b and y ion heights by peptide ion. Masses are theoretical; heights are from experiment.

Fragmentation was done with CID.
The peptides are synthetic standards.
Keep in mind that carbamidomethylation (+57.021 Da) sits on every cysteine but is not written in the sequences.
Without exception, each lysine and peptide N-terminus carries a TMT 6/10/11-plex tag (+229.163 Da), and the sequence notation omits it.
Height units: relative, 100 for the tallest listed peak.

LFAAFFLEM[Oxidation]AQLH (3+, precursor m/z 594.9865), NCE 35
[744.334, 100.0] [y6]
[576.281, 91.7] [y9++]
[926.534, 78.4] [b6]
[779.465, 76.7] [b5]
[429.213, 53.3] [y7++]
[468.257, 53.3] [y4]
[502.747, 46.7] [y8++]
[615.292, 45.0] [y5]
[397.219, 33.3] [y3]
[857.419, 33.3] [y7]
[632.397, 31.7] [b4]
[1039.618, 25.0] [b7]
[269.161, 21.7] [y2]
[372.671, 21.7] [y6++]
[561.360, 13.3] [b3]
[1004.487, 10.0] [y8]
[611.800, 6.7] [y10++]
[199.113, 5.0] [y3++]
[490.323, 3.3] [b2]
[647.318, 3.3] [y11++]
[1168.660, 3.3] [b8]
[720.853, 1.7] [y12++]

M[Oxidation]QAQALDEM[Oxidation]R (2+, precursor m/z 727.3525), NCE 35
[1003.508, 100.0] [b7]
[451.197, 77.8] [y3]
[1132.551, 55.6] [b8]
[322.154, 22.2] [y2]
[704.360, 22.2] [b4]
[888.481, 22.2] [b6]
[679.308, 11.1] [y5]
[1077.499, 11.1] [y9]

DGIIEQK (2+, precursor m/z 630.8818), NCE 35
[515.303, 100.0] [b3]
[746.461, 78.0] [y4]
[916.567, 72.0] [y6]
[504.334, 63.0] [y2]
[757.429, 59.0] [b5]
[345.197, 49.0] [b1]
[376.276, 39.0] [y1]
[402.219, 29.0] [b2]
[885.488, 26.0] [b6]
[859.545, 11.0] [y5]
[373.734, 3.0] [y4++]
[633.377, 2.0] [y3]
[430.276, 1.0] [y5++]
[458.787, 1.0] [y6++]

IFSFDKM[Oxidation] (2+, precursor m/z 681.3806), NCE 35
[839.450, 100.0] [b5]
[523.311, 57.1] [y2]
[598.858, 57.1] [b6++]
[343.254, 28.6] [b1]
[1019.507, 28.6] [y6]
[490.323, 14.3] [b2]

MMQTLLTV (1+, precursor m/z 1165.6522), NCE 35
[834.442, 100.0] [b5]
[947.526, 92.0] [b6]
[721.357, 52.0] [b4]
[1048.573, 36.0] [b7]
[620.310, 32.0] [b3]
[492.251, 12.0] [b2]
[361.211, 4.0] [b1]

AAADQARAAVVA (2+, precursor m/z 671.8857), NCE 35
[627.362, 100.0] [b11++]
[577.828, 99.0] [b10++]
[558.308, 87.0] [b4]
[785.463, 70.0] [y8]
[528.293, 30.0] [b9++]
[657.404, 19.0] [y7]
[457.256, 15.0] [b7++]
[1042.564, 15.0] [y11]
[301.207, 13.0] [b1]
[443.282, 10.0] [b3]
[900.490, 10.0] [y9]
[971.527, 10.0] [y10]
[372.244, 9.0] [b2]
[686.367, 9.0] [b5]
[757.404, 7.0] [b6]
[586.367, 5.0] [y6]
[1154.648, 5.0] [b10]
[486.267, 4.0] [y10++]
[492.775, 4.0] [b8++]
[359.229, 3.0] [y4]
[1055.579, 3.0] [b9]
[521.786, 2.0] [y11++]
[393.235, 1.0] [y8++]
[913.505, 1.0] [b7]
[984.542, 1.0] [b8]

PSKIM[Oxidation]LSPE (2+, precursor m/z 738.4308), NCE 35
[616.378, 100.0] [b7++]
[572.862, 12.0] [b6++]
[516.320, 8.0] [b5++]
[664.904, 8.0] [b8++]
[245.113, 7.0] [y2]
[1231.748, 6.0] [b7]
[442.802, 4.0] [b4++]
[575.323, 4.0] [y8++]
[884.597, 4.0] [b4]
[771.513, 3.0] [b3]
[332.145, 2.0] [y3]
[1144.716, 2.0] [b6]
[592.265, 1.0] [y5]
[1031.632, 1.0] [b5]

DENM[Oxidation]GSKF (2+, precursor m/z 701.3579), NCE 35
[618.818, 100.0] [b7++]
[345.197, 75.0] [b1]
[474.240, 75.0] [b2]
[588.283, 50.0] [b3]
[667.398, 50.0] [y4]
[928.476, 50.0] [y6]
[1057.519, 50.0] [y7]
[523.344, 25.0] [y2]
[610.376, 25.0] [y3]

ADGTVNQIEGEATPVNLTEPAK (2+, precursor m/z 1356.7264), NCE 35
[1197.704, 100.0] [y9]
[544.366, 81.0] [y3]
[1157.600, 48.0] [b9]
[1515.749, 48.0] [b13]
[1001.583, 32.0] [y7]
[1555.853, 31.0] [y13]
[1298.752, 28.0] [y10]
[915.473, 26.0] [b7]
[1414.701, 23.0] [b12]
[673.372, 22.0] [b5]
[887.540, 21.0] [y6]
[1028.557, 21.0] [b8]
[1711.870, 19.0] [b15]
[774.456, 18.0] [y5]
[787.415, 14.0] [b6]
[1684.896, 14.0] [y14]
[1369.789, 13.0] [y11]
[1214.621, 12.0] [b10]
[1498.831, 11.0] [y12]
[1938.997, 10.0] [b17]
[1120.602, 9.0] [y19++]
[1343.664, 9.0] [b11]
[574.303, 7.0] [b4]
[1825.913, 7.0] [b16]
[447.313, 6.0] [y2]
[473.256, 6.0] [b3]
[1797.980, 5.0] [y15]
[376.276, 4.0] [y1]
[416.234, 2.0] [b2]
[1100.651, 2.0] [y8]
[1206.626, 2.0] [y21++]
[1612.802, 2.0] [b14]
[1926.038, 2.0] [y16]
[1070.078, 1.0] [y18++]

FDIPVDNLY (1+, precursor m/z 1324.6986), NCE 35
[916.498, 100.0] [b6]
[1143.625, 55.0] [b8]
[492.266, 53.0] [b2]
[605.350, 47.0] [b3]
[1030.541, 26.0] [b7]
[801.471, 12.0] [b5]
[720.356, 10.0] [y6]
[702.402, 5.0] [b4]
[833.440, 4.0] [y7]
[377.239, 2.0] [b1]

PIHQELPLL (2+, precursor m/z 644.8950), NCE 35
[947.551, 100.0] [b6]
[579.348, 63.0] [b8++]
[474.279, 45.0] [b6++]
[342.239, 35.0] [y3]
[522.806, 31.0] [b7++]
[417.737, 13.0] [b5++]
[834.467, 11.0] [b5]
[455.323, 7.0] [y4]
[577.366, 7.0] [b3]
[705.424, 4.0] [b4]
[245.186, 2.0] [y2]
[353.216, 2.0] [b4++]
[440.307, 2.0] [b2]
[712.424, 1.0] [y6]
[849.483, 1.0] [y7]

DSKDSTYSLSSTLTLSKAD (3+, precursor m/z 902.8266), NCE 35
[858.467, 100.0] [y14++]
[863.504, 57.4] [y6]
[649.372, 54.1] [y4]
[771.906, 47.5] [b10++]
[762.456, 45.9] [y5]
[973.012, 44.3] [b14++]
[452.761, 42.6] [b4++]
[922.488, 36.1] [b13++]
[1029.554, 29.5] [b15++]
[865.946, 26.2] [b12++]
[1073.070, 26.2] [b16++]
[815.422, 22.9] [b11++]
[976.588, 22.9] [y7]
[671.848, 19.7] [b8++]
[728.390, 19.7] [b9++]
[1251.699, 19.7] [y10]
[1164.667, 18.0] [y9]
[562.340, 16.4] [y3]
[628.332, 14.8] [b7++]
[1077.635, 14.8] [y8]
[1181.641, 11.5] [y18++]
[345.197, 6.6] [b1]
[546.800, 6.6] [b6++]
[807.943, 6.6] [y13++]
[904.514, 4.9] [b4]
[1364.783, 4.9] [y11]
[496.277, 3.3] [b5++]
[959.496, 3.3] [y16++]
[1255.657, 3.3] [b7]
[1451.815, 3.3] [y12]
[1802.958, 3.3] [y15]
[539.321, 1.6] [y8++]
[1092.594, 1.6] [b6]
[1342.689, 1.6] [b8]
[1455.773, 1.6] [b9]

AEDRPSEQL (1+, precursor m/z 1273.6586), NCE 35
[729.389, 100.0] [y6]
[844.416, 56.0] [y7]
[1014.505, 53.0] [b7]
[545.277, 23.0] [b3]
[701.378, 23.0] [b4]
[1142.564, 19.0] [b8]
[885.463, 4.0] [b6]
[430.250, 3.0] [b2]
[573.288, 3.0] [y5]
[973.458, 2.0] [y8]